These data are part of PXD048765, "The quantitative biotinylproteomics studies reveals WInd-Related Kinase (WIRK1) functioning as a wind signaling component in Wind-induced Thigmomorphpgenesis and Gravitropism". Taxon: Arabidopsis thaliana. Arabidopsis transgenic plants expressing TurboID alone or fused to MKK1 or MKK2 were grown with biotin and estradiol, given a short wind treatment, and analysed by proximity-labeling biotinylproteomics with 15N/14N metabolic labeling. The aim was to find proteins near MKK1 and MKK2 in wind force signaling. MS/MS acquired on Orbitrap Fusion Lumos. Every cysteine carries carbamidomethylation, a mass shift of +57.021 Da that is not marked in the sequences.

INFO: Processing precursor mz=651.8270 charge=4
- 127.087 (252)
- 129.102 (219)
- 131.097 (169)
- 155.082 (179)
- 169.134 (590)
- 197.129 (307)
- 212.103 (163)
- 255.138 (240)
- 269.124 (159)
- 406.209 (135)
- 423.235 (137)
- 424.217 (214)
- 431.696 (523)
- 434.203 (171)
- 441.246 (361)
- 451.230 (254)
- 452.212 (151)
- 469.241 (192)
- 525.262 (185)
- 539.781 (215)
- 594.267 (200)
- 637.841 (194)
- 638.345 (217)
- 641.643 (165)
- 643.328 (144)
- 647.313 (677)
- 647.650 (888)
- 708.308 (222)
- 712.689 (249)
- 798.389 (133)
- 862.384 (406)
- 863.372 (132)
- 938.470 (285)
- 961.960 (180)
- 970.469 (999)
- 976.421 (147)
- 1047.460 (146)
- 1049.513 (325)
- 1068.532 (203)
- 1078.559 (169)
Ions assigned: none made
Peptide: no confident match